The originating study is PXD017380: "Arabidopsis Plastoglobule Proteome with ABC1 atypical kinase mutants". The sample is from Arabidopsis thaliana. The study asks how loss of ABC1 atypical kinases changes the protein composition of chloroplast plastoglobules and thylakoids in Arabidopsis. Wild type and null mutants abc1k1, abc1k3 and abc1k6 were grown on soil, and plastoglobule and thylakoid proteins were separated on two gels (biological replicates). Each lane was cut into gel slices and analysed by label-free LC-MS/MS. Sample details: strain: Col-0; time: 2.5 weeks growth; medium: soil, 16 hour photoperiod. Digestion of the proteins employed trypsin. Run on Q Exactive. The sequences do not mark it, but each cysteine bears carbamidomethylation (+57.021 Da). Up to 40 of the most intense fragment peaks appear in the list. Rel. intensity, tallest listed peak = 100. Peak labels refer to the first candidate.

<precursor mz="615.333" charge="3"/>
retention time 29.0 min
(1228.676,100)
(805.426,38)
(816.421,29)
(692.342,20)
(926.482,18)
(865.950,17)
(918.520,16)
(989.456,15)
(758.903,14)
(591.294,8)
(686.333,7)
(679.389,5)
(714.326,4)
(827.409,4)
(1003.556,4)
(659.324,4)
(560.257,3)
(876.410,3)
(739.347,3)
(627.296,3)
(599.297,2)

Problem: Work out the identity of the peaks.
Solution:
ion	m/z
y5	591.294
y6	692.342
y7	805.426
y8	918.520
y11	1228.676
y13++	758.903
y14++	816.421
y15++	865.950
b7	827.409
b8	926.482
b5-NH3	599.297

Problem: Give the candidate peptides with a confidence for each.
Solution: IVDCKPNVILTCNAVK
Est. probability: 99%

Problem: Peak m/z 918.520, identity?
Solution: The ion at m/z 918.520 is y8, corresponding to the last 8 residues (ILTCNAVK), charge 1+.

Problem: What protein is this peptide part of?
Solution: Acetyl-coenzyme A synthetase, chloroplastic/glyoxysomal (ACS, B9DGD6), residues 265 to 280; it is shared, with other genes numbering 3.

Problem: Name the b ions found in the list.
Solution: b7 and b8.

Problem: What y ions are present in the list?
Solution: y5, y6, y7, y8, y11, y13, y14 and y15.